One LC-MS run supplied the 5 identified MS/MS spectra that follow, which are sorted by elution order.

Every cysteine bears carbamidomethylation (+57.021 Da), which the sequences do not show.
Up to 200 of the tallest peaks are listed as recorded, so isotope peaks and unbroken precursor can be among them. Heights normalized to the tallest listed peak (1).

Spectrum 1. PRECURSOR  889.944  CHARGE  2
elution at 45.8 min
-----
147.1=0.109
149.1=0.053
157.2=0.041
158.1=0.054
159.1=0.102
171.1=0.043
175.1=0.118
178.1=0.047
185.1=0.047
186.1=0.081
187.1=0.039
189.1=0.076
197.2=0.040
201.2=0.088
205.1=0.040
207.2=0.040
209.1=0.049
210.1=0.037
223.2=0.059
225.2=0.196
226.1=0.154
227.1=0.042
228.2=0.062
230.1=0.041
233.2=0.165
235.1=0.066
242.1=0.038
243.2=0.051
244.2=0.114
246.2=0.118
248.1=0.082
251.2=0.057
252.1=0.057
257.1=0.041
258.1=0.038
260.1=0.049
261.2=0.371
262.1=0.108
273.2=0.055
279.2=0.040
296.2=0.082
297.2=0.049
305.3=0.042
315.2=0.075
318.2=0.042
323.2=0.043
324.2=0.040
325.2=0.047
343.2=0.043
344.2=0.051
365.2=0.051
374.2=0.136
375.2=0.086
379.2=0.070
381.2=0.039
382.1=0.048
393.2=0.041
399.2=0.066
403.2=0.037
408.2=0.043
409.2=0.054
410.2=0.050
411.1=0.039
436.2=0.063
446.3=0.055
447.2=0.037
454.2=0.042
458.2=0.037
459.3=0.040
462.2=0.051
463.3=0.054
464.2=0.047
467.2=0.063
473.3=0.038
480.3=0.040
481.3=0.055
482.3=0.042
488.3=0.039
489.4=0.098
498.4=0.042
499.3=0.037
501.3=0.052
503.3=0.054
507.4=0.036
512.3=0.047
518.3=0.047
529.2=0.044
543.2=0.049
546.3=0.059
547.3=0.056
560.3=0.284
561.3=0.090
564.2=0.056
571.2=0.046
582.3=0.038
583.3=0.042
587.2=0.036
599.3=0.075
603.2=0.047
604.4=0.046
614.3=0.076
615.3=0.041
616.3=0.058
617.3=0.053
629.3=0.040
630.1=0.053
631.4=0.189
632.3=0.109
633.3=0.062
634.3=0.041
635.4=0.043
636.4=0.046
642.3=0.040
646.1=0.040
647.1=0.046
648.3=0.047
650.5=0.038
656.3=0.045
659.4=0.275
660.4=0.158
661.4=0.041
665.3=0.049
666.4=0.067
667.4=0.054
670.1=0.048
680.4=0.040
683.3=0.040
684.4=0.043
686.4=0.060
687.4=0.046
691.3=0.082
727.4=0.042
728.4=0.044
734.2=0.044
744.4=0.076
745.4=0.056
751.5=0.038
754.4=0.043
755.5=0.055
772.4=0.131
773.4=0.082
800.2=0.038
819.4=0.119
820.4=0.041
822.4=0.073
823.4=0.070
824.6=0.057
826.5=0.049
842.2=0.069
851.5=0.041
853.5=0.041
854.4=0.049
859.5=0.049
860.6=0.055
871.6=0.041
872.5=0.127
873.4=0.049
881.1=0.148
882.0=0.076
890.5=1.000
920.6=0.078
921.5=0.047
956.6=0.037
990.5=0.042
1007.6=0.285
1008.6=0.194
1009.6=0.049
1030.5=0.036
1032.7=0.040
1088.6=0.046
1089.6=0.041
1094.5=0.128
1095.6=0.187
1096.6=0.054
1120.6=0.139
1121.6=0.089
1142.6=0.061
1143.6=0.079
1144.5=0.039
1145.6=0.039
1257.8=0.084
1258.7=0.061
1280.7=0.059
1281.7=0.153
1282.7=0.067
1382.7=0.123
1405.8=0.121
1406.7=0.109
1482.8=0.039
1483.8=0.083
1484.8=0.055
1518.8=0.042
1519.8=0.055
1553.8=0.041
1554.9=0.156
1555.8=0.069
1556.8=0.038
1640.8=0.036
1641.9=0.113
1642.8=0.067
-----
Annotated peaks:
y2 or b2 261.2
y10 1007.6
b5 659.4
y10 isotope 1008.6
a5 631.4
a2 233.2
p-H2O++ 881.1
y11 1120.6
y3 374.2
b6 772.4
b13 1405.8
y8 819.4
y2-NH3 or b2-NH3 244.2
y1 147.1
b13 isotope 1406.7
y4 489.4
y11 isotope 1121.6
y6 691.3
b6 isotope 773.4
a6 744.4
b6-NH3 755.5
b7 859.5
b10 1088.6
b6-H2O 754.4
b3 408.2
y10-NH3 990.5
y8 isotope 820.4
b10 isotope 1089.6
b5-NH3 642.3
Best hit: IFFNHLSTGASDDLNK - confident
Modified residues: none | Explained intensity: 23% | Protein match: ATP-dependent zinc metallopeptidase, putative (Tb04.1D20.320, Q57Y25) | Species: Trypanosoma brucei | Neutral mass: 1777.873 Da | Residues the ladder does not order: I1-F3, N4-H5, G9-A10, S11-D12, L14-N15

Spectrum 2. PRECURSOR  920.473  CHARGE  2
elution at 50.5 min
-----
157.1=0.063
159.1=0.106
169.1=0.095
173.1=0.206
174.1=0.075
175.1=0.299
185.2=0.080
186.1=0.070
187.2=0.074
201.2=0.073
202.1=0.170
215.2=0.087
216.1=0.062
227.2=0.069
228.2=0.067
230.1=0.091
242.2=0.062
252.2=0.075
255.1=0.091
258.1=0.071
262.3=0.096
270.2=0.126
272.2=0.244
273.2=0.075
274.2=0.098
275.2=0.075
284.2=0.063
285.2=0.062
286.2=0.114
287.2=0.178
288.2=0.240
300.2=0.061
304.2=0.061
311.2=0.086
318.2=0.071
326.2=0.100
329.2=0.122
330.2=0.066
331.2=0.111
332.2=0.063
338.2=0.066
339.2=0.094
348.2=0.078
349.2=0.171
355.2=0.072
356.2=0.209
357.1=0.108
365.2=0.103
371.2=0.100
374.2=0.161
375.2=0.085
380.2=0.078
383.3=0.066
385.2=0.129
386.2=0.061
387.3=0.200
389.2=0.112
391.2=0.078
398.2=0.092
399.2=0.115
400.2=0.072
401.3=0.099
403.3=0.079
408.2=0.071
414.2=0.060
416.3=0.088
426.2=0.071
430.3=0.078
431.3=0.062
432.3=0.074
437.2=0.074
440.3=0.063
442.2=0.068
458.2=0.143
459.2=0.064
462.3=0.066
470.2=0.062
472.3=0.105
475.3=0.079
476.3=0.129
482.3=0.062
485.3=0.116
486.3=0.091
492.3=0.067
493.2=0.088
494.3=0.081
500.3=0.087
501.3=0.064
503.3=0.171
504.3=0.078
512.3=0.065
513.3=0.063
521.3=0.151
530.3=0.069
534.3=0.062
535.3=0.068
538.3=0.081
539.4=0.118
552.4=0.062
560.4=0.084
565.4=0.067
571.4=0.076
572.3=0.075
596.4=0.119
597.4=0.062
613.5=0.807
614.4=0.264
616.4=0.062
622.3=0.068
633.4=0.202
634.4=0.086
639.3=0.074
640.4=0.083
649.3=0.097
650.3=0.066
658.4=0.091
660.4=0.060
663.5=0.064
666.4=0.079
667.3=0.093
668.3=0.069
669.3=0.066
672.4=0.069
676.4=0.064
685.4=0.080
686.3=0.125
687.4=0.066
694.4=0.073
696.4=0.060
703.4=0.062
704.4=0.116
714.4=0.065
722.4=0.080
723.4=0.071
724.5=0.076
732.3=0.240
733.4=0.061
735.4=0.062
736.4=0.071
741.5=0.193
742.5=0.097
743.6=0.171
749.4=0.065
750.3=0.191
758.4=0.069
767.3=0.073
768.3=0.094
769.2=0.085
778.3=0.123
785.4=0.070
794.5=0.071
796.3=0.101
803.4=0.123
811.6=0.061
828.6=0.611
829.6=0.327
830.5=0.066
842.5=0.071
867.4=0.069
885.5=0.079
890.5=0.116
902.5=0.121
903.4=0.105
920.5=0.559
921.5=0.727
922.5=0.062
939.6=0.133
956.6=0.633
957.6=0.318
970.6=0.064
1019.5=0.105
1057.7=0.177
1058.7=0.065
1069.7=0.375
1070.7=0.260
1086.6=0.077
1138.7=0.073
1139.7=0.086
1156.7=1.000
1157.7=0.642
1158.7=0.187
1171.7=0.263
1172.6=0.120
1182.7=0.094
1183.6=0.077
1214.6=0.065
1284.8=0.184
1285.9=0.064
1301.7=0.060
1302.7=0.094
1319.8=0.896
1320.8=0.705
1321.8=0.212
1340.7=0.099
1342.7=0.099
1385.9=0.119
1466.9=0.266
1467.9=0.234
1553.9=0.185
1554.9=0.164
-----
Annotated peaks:
y10 1156.7
y11 1319.8
y5 613.5
y11 isotope 1320.8
y10 isotope 1157.7
y8 956.6
y7 828.6
y9 1069.7
y7 isotope 829.6
y8 isotope 957.6
y1 175.1
y12 1466.9
y5 isotope 614.4
y9 isotope 1070.7
y2 288.2
y12 isotope 1467.9
b4-H2O 356.2
b2 173.1
y3 387.3
y6 741.5
y13 1553.9
b3 287.2
b5-H2O 503.3
y13 isotope 1554.9
b4 374.2
b5 521.3
y8-NH3 939.6
b3-NH3 270.2
y5-NH3 596.4
y6 isotope 742.5
y11-NH3 1302.7
b6-NH3 667.3
a5 493.2
y10-NH3 1139.7
b6-H2O 666.4
y10-H2O 1138.7
b8-NH3 867.4
y1-H2O 157.1
y5-NH3 isotope 597.4
y7-NH3 811.6
y11-H2O 1301.7
Best hit: TANSFYSLQSQPEVLR - confident
Modified residues: none | Explained intensity: 42% | Protein match: Uncharacterized protein (Tb04.29M18.620, Q583J5) | Species: Trypanosoma brucei | Neutral mass: 1838.931 Da | Residues the ladder does not order: T1-A2, P12-E13

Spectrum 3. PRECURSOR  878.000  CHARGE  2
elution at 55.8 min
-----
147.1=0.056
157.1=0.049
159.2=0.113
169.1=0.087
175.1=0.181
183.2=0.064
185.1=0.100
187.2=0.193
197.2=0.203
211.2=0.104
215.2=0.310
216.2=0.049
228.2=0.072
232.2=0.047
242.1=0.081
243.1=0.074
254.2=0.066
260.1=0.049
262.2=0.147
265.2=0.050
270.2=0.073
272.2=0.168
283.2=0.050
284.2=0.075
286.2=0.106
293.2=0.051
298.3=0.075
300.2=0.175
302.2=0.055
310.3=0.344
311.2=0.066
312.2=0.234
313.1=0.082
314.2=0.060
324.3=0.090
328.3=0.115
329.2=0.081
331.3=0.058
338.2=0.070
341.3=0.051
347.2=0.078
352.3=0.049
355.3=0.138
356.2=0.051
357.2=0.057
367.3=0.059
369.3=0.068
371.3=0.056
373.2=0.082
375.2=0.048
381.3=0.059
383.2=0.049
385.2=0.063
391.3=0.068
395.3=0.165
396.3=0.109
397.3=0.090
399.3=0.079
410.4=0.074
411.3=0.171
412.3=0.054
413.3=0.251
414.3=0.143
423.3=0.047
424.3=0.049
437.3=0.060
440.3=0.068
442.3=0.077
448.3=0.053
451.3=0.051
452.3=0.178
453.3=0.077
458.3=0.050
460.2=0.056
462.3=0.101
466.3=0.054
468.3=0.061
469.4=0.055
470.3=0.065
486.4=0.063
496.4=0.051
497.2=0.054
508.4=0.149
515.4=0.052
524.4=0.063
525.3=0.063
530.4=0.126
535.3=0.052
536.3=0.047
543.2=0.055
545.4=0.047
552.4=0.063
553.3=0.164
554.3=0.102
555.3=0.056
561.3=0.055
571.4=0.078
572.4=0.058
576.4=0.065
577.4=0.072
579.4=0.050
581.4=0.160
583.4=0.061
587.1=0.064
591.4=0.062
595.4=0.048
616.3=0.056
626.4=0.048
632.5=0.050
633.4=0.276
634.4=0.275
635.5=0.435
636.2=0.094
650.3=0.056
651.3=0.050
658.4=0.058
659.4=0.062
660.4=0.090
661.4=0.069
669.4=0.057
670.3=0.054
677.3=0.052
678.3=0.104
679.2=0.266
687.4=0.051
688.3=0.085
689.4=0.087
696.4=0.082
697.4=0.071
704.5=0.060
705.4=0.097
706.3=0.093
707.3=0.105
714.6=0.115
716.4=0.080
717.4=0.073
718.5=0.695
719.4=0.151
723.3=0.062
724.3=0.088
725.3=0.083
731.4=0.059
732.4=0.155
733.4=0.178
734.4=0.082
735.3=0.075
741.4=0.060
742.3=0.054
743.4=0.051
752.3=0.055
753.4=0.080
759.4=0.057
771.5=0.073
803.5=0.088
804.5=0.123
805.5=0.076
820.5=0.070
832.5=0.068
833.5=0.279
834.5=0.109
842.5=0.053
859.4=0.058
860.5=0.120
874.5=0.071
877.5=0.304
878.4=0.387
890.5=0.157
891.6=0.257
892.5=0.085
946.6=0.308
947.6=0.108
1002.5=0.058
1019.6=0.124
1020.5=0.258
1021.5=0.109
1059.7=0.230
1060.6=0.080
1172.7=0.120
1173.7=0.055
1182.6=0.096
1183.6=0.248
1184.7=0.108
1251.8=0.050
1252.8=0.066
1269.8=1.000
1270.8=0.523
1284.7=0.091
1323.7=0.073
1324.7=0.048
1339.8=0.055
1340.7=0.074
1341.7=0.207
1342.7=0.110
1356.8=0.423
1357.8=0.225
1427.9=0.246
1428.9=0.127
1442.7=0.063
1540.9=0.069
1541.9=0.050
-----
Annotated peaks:
y11 1269.8
y6 718.5
y11 isotope 1270.8
y11++ 635.5
y12 1356.8
b3-H2O 310.3
b2 215.2
y8 946.6
y7 833.5
y12++ 679.2
y13 1427.9
y9 1059.7
y12 isotope 1357.8
b2-H2O 197.2
a2 187.2
y1 175.1
a3 300.2
y5 581.4
y6 isotope 719.4
y13 isotope 1428.9
y9++ 530.4
b10-H2O 1019.6
y10 1172.7
b3 328.3
y13++ 714.6
y7 isotope 834.5
y8 isotope 947.6
y9 isotope 1060.6
b4 399.3
y2 338.2
y14 1540.9
y11-NH3 1252.8
b5 486.4
y4 524.4
b5-H2O 468.3
b6 583.4
y3 437.3
b4-H2O 381.3
a4 371.3
y12-NH3 1339.8
y10 isotope 1173.7
y14 isotope 1541.9
y11-H2O 1251.8
Best hit: LTLASPLLLDHGSVYR - confident
Modified residues: none | Explained intensity: 37% | Protein match: REH2 DRSM domain-containing protein (Tb03.26J7.370, Q580M1) | Species: Trypanosoma brucei | Neutral mass: 1753.985 Da | Residues the ladder does not order: L1-T2

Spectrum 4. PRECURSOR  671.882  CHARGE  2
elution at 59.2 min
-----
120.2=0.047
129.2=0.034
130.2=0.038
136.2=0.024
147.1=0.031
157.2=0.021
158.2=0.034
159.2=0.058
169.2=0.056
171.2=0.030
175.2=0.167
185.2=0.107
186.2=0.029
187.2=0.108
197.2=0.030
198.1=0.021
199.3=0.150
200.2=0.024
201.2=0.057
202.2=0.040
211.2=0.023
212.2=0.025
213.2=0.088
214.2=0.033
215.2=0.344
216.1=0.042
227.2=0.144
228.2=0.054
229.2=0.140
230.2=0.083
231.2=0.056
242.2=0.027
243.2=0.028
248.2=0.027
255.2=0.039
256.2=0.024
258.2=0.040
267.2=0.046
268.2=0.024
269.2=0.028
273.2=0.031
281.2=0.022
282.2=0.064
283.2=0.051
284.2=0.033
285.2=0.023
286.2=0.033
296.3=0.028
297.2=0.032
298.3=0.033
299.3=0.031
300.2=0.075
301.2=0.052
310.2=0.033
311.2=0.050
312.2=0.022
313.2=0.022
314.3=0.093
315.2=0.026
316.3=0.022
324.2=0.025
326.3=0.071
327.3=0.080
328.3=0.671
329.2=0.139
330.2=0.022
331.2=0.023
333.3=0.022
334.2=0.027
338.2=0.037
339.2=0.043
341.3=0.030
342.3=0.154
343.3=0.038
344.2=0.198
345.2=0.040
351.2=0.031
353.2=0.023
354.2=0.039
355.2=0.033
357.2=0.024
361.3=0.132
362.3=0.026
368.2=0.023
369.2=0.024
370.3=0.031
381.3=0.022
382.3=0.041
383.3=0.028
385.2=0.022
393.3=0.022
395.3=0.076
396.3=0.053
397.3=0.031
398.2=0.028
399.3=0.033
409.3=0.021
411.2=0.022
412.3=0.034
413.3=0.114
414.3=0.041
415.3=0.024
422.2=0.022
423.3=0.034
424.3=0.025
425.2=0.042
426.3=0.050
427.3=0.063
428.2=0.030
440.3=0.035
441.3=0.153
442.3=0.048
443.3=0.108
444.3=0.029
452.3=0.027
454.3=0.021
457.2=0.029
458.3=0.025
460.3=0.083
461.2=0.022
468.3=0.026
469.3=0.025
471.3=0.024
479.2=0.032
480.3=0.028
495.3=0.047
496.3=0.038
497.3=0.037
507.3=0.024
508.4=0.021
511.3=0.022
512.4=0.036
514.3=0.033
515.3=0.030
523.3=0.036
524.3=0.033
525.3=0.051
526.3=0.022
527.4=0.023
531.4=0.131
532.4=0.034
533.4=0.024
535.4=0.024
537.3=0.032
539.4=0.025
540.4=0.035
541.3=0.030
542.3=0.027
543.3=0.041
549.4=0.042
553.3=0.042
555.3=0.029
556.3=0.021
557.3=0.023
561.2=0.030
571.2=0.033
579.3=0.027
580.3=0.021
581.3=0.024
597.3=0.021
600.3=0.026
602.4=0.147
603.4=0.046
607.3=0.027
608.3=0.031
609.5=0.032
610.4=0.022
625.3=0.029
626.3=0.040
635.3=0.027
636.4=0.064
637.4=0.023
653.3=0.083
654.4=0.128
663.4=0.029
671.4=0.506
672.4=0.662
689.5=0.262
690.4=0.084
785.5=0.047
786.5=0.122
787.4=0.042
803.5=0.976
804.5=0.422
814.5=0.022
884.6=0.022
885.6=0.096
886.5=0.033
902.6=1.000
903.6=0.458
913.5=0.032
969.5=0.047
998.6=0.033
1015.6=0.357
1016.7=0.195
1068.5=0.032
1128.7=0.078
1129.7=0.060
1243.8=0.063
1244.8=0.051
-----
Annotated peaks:
y8 902.6
y7 803.5
b3 328.3
y8 isotope 903.6
y7 isotope 804.5
y9 1015.6
b2 215.2
y6 689.5
y2-NH3 344.2
y9 isotope 1016.7
y1 175.2
b4 441.3
y5 602.4
y2 361.3
y4 531.4
b6 654.4
y7-NH3 786.5
a4 413.3
y3-NH3 443.3
a2 187.2
y8-NH3 885.6
y6 isotope 690.4
y3 460.3
y10 1128.7
a3 300.2
b6-H2O 636.4
y10 isotope 1129.7
imm W 159.2
y5 isotope 603.4
y7-NH3 isotope 787.4
a5 512.4
b5 540.4
y4 isotope 532.4
b4-H2O 423.3
b3-H2O 310.2
y8-NH3 isotope 886.5
y3-NH3 isotope 444.3
y2 isotope 362.3
y8-H2O 884.6
y3 isotope 461.2
Best hit: VDLLVNSAAVWR - confident
Modified residues: none | Explained intensity: 50% | Protein match: Short-chain dehydrogenase, putative (Tb08.11J15.140, Q57YP2) | Species: Trypanosoma brucei | Neutral mass: 1341.749 Da | Residues the ladder does not order: V1-D2

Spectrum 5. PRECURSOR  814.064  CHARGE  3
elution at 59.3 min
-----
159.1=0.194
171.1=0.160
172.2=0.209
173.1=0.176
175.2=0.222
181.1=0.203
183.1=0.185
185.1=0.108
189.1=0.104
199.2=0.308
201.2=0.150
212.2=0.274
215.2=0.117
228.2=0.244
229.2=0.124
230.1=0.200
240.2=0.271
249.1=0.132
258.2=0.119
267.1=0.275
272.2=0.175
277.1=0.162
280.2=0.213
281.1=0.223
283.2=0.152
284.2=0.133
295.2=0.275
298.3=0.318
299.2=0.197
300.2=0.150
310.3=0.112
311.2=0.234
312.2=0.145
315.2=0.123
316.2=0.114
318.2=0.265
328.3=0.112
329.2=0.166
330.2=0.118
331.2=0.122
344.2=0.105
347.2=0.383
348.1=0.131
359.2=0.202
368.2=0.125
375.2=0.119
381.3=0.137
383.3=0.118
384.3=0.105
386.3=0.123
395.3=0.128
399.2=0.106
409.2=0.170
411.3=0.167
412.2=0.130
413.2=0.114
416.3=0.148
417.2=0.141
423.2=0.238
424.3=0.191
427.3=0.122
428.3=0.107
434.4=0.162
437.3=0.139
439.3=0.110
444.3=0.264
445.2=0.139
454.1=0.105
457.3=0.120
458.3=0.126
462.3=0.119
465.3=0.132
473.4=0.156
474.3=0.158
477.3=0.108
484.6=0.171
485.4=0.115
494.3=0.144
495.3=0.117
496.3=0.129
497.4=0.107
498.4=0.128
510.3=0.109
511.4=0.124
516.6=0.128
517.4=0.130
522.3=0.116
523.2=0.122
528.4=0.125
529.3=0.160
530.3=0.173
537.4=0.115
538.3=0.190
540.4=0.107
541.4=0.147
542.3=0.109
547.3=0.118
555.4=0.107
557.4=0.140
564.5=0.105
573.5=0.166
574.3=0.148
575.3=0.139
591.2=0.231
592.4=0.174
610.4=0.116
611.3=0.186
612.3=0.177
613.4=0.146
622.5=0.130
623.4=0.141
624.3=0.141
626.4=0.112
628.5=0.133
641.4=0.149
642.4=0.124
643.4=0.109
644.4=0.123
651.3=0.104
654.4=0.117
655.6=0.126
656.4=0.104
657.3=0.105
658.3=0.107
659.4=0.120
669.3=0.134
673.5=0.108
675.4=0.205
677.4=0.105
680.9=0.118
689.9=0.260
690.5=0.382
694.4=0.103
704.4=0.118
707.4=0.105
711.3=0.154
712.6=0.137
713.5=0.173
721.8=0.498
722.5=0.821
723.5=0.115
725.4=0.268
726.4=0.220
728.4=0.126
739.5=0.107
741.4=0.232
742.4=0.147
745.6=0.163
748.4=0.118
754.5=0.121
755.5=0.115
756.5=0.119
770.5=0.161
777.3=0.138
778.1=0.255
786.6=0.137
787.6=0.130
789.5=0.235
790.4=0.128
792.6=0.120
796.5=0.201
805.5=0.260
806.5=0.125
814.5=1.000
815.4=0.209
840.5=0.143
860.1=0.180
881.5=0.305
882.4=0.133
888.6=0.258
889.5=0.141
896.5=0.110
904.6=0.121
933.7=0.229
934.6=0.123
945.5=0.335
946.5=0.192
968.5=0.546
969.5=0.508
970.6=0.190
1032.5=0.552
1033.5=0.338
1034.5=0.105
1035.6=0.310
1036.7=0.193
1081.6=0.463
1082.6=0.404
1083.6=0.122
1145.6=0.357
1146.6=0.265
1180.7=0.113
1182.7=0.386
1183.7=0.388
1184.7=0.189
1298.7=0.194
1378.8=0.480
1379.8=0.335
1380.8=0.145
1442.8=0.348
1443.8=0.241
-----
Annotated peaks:
y9 1032.5
y13++ 721.8
y10 1145.6
y13 1442.8
y9 isotope 1033.5
y8 945.5
y3++ 212.2
b3-H2O 240.2
y10 isotope 1146.6
y7 888.6
y13 isotope 1443.8
y3 423.2
y6 789.5
y16++ 933.7
y1 175.2
y5 675.4
y8 isotope 946.5
y4 538.3
b2-H2O 183.1
y15++ 860.1
b2 201.2
y7 isotope 889.5
b6-H2O 557.4
y14++ 786.6
y6 isotope 790.4
b3 258.2
b14++ 748.4
b7-H2O 704.4
y12++ 673.5
y5-H2O 657.3
Best hit: LSGPGYFFEPTVLSGVNHDTM(+15.99)R - confident
Modified residues: oxidation on M21 | Explained intensity: 19% | Protein match: Aldehyde dehydrogenase, putative (Tb10.70.0630, Q38AY7) | Species: Trypanosoma brucei | Neutral mass: 2439.170 Da | Residues the ladder does not order: L1-S2, P4-Y6, T11-V12, T20-M21

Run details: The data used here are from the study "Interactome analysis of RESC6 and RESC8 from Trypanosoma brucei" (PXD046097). Biological source: Trypanosoma brucei. Sample details: strain: procyclic form 29-13; material: mitochondrial extract; extract: streptavidin pulldown of biotinylated proteins; genotype: RESC8-TurboID, RESC14 RNAi. The proteins were cleaved with trypsin. The measurements used Orbitrap Fusion Lumos as the mass spectrometer and HCD for fragmentation. Fragment masses are of low resolution, good to about 0.5 m/z.